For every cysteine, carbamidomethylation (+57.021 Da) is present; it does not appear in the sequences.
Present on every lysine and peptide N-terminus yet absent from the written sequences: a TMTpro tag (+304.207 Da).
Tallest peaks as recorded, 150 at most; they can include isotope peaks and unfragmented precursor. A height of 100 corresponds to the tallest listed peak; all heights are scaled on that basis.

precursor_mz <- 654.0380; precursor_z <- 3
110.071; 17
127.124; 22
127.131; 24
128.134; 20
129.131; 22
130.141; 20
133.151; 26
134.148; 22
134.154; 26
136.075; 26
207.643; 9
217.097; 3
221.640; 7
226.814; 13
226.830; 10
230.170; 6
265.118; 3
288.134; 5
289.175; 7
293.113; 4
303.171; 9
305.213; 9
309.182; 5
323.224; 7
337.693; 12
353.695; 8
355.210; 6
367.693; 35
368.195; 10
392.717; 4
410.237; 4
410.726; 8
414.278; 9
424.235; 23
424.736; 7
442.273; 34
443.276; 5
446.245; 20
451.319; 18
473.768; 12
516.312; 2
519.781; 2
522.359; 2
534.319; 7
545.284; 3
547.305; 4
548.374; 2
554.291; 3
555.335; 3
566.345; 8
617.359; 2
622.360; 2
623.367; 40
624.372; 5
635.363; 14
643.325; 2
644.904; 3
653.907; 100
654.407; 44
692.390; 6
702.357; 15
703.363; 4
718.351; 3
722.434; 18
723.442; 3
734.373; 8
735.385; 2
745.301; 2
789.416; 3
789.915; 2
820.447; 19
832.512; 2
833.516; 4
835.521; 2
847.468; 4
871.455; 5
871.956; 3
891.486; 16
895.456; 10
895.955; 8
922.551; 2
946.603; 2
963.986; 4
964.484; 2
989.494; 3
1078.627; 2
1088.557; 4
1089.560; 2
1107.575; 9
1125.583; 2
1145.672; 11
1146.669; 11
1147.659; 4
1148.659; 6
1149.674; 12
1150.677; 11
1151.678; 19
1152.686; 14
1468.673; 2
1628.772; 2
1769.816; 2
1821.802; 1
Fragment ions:
- 451.32: y1 +K
- 566.35: y2 +D
- 623.37: y3 +G
- 722.43: y4 +V
- 835.52: y5 +L
- 922.55: y6 +S
- 534.32: b3 +AGT
- 635.36: b4 +T
- 692.39: b5 +G
- 820.45: b6 +Q
- 891.49: b7 +A
- 1125.58: b9 +FS
- 516.31: b3-18
- 617.36: b4-18
- 1107.58: b9-18
- 305.21: cleaved tag
- 127.12: reporter ion
- 127.13: reporter ion
- 128.13: reporter ion
- 129.13: reporter ion
- 130.14: reporter ion
- 133.15: reporter ion
- 134.15: reporter ion
- 134.15: reporter ion
- 624.37: y3 13C
- 723.44: y4 13C
ID: AGTTGQAFSLVGDK
Match confidence: very high, 99%
Modifications: only the fixed ones
Elemental formula: C74[13C]14H144N18[15N]4O27
Share of listed intensity explained: 35%
Cleavages seen: 11 of 13
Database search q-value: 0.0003
Source protein: ATP-dependent RNA helicase (rhlB, Q6MHS8)
Species: Bdellovibrio bacteriovorus
Order taken from the database: A1-T3

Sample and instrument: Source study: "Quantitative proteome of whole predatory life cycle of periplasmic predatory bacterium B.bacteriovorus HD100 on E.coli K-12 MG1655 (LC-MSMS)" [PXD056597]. Origin (species): Bdellovibrio bacteriovorus HD100. Sample details: strain: HD100 and K-12 MG1655; material: cell pellet; genotype: wild type; medium: Ca/HEPES buffer. The digesting enzyme was trypsin. Tandem mass spectra were obtained on Orbitrap Fusion Lumos.